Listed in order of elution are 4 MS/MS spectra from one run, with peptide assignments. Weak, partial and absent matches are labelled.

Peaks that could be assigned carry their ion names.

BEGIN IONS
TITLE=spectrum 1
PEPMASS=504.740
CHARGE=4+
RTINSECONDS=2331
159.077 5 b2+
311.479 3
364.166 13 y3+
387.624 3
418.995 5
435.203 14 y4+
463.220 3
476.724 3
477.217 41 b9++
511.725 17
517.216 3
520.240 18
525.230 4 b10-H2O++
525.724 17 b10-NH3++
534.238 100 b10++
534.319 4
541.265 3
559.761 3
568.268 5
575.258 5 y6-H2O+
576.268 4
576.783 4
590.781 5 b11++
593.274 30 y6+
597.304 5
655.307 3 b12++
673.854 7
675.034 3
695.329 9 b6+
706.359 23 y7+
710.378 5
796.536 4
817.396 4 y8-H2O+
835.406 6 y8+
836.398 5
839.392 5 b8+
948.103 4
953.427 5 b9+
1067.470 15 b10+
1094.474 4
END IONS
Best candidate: TGVHHYSGNNIELGTAC(+57.02)GK at M+1
Probability: 90%

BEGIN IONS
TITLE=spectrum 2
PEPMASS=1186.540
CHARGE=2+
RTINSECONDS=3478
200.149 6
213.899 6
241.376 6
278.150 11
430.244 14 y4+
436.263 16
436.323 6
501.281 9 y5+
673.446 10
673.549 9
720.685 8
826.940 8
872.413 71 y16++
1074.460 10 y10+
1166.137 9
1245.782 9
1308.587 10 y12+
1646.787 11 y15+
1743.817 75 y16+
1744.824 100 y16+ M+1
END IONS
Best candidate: GPEESQPPQLYAADEEEAPGTR at M+1
Probability: 80%
Next best: GPEESQ(+0.98)PPQLYAADEEEAPGTR [10%]

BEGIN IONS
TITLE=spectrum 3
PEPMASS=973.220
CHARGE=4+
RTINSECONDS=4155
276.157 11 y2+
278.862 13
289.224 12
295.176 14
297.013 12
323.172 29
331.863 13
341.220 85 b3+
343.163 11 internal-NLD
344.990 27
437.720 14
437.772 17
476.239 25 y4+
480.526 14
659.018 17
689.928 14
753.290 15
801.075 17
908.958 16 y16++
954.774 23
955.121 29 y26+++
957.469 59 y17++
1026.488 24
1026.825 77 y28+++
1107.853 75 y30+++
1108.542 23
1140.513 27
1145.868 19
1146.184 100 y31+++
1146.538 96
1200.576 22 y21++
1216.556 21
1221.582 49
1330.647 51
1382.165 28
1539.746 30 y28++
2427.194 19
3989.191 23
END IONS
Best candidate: IINLDNESQTTSSSN(+0.98)NEKPGEQEKEEDIAVLAEEK
Probability: 25%
Next best: IINLDNESQTTSSSNN(+0.98)EKPGEQEKEEDIAVLAEEK [25%]; IINLDNESQTTSSSNNEKPGEQEKEEDIAVLAEEK at M+1 [15%]; IINLDN(+0.98)ESQTTSSSNNEKPGEQEKEEDIAVLAEEK [10%]

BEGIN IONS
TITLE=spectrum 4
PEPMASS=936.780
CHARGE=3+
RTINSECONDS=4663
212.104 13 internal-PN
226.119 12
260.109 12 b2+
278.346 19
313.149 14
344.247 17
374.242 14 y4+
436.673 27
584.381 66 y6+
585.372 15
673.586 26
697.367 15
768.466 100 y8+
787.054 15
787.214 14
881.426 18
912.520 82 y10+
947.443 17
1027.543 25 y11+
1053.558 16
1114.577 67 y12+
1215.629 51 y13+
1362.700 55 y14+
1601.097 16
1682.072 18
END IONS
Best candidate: MQNNSSPSISPNTSFTSDGSPSPLGGIK at M+1
Probability: 60%
Next best: MQNN(+0.98)SSPSISPNTSFTSDGSPSPLGGIK [15%]; MQN(+0.98)NSSPSISPNTSFTSDGSPSPLGGIK [15%]

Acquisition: The material is from Homo sapiens. Sample conditions: material: cultured cells; fraction: HILIC fraction 14. The peptides come from proteins digested with trypsin. Precursors were fragmented using HCD.